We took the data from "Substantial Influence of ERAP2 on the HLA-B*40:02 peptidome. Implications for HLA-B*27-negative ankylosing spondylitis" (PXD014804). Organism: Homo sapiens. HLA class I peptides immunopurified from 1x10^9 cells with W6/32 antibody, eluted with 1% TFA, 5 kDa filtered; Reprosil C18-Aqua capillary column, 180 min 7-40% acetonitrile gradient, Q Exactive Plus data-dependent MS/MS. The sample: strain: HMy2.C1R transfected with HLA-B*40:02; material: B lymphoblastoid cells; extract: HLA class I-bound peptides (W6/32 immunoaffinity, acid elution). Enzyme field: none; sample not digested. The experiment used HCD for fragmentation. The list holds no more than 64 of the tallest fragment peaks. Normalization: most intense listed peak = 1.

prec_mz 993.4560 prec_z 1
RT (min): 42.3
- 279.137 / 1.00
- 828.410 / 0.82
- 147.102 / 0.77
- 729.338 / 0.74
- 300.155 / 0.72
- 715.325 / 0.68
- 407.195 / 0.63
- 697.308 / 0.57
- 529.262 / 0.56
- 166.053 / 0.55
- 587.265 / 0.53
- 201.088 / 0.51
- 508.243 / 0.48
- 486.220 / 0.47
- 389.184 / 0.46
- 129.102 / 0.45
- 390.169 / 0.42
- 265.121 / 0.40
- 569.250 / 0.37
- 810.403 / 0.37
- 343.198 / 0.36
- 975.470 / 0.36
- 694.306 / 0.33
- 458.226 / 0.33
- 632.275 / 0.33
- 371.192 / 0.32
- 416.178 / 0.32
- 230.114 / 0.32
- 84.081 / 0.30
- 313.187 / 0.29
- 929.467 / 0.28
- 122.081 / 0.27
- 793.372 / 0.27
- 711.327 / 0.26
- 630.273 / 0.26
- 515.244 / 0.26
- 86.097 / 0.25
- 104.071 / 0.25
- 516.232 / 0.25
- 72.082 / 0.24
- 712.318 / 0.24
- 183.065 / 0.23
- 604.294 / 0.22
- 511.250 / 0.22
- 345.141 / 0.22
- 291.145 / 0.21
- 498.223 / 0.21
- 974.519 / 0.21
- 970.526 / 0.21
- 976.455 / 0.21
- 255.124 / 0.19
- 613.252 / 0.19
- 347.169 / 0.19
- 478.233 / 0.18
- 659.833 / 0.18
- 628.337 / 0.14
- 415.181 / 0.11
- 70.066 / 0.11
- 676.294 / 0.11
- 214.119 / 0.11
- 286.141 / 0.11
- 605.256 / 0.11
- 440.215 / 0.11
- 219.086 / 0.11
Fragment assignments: 166.053 [y1 +M[Oxidation]], 279.137 [y2 +L], 407.195 [y3 +Q], 508.243 [y4 +T], 694.306 [y6 +AD], 793.372 [y7 +V], 201.088 [b2 +AE], 300.155 [b3 +V], 371.192 [b4 +A], 486.220 [b5 +D], 587.265 [b6 +T], 715.325 [b7 +Q], 828.410 [b8 +L], 389.184 [y3-H2O], 605.256 [y5-H2O], 676.294 [y6-H2O], 569.250 [b6-H2O], 697.308 [b7-H2O], 810.403 [b8-H2O], 343.198 [a4], 458.226 [a5], 230.114 [internal-TQ], 286.141 [internal-VAD], 345.141 [internal-DTQ], 415.181 [internal-EVAD], 416.178 [internal-ADTQ], 72.082 [imm. V], 86.097 [imm. L/I]
Ranking:
1. AEVADTQLM[Oxidation] | 0.99
Protein: DENN domain-containing protein 10 (DENND10, Q8TCE6)
Position in protein: 4-12
Taxon: Homo sapiens
Precursor neutral mass: 992.449 Da